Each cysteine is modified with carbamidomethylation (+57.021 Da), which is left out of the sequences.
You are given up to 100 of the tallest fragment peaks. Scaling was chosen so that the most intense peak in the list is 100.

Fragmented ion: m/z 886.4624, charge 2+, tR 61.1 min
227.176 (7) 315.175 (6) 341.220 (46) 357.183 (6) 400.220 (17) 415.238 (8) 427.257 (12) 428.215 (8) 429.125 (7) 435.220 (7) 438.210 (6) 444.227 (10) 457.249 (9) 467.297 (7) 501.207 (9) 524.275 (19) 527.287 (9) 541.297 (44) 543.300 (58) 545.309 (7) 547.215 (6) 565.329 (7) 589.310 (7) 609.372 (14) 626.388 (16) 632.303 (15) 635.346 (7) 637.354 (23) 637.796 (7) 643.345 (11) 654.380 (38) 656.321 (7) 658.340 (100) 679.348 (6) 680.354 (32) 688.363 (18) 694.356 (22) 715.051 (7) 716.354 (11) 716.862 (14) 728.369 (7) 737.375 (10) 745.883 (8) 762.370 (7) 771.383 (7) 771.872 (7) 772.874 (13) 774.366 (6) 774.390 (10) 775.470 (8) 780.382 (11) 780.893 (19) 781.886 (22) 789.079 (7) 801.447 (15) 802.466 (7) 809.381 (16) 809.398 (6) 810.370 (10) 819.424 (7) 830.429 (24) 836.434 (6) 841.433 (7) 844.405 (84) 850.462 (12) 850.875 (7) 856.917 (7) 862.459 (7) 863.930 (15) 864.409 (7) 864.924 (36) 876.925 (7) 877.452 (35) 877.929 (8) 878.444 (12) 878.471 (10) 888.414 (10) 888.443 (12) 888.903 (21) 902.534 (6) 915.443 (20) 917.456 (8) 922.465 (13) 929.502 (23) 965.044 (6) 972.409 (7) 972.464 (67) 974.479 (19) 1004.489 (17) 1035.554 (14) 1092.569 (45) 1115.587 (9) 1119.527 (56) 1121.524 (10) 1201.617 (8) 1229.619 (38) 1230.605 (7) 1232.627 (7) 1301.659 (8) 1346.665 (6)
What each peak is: 694.356: y5; 809.381: y6 +D; 922.465: y7 +L; 1035.554: y8 +L; 1092.569: y9 +G; 1229.619: y10 +H; 716.354: y12 2+ +MA; 780.382: y13 2+ +Q; 341.220: b3 +LVQ; 543.300: b5 +MA; 680.354: b6 +H; 737.375: b7 +G; 850.462: b8 +L; 771.383: y13-H2O 2+; 771.872: y13-NH3 2+; 877.452: p-H2O 2+; 716.862: y12 2+ M+1
Rank 1: LVQMAHGLLDEYNLR, 0.99
Modifications: none
Chemical formula: C78H126N22O23S
Monoisotopic mass: 1770.9087 Da
Matched intensity: 24%
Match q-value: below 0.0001
Neutral mass: 1770.910 Da
Residues the ladder does not order: L1-V2, M4-A5, E11-R15
Looks chimeric with: ILAENIFGAGEPSEPTK (2+), giving 227.176: b2; 427.257: b4; 541.297: b5; 654.380: b6; 658.340: y6; 801.447: b7; 844.405: y8; 915.443: y9; 972.464: y10; 1119.527: y11; 1346.665: y13

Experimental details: This sample is of Adineta vaga origin. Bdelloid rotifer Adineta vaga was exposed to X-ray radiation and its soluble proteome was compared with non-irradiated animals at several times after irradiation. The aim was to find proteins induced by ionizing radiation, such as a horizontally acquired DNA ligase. Experimental condition: material: whole animal soluble protein extract. The proteins had been digested by trypsin. What were the spectra measured on? timsTOF Pro.